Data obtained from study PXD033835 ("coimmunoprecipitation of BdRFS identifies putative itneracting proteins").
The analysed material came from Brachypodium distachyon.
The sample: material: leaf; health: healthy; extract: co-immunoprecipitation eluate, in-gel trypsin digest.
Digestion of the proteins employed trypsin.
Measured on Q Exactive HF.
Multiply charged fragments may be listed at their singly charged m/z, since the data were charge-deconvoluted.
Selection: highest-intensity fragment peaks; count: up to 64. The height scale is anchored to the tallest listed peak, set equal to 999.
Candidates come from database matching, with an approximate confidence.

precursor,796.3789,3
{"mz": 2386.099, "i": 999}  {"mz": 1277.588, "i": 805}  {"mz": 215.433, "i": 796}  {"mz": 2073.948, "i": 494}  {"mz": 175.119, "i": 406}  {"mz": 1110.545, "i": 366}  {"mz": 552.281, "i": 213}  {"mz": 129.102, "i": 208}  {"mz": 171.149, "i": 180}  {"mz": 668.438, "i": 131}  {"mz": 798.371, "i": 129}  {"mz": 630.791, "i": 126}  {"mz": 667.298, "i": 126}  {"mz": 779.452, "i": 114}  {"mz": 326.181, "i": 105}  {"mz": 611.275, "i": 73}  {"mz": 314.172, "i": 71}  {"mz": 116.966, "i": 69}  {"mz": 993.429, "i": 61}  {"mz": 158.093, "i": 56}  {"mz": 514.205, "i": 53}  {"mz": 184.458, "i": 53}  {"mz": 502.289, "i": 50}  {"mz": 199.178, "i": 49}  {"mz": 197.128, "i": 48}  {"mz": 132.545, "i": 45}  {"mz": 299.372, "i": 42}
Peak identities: y1 at 175.119 | y4 at 552.281 | y8 at 993.429 | y10 at 1277.588 | y17 at 2073.948 | b3 at 314.172 | b10 at 1110.545 | y1-NH3 at 158.093 | y10-NH3²⁺ at 630.791 | a2 at 171.149 | int. PV at 197.128
Top candidate: VVDPVDVDRDQRPNDDFTER [fairly high, 90%]
Mods: none
Share of listed intensity explained: 48%
Bond coverage: 5 of 19
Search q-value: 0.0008
Taxon: Brachypodium distachyon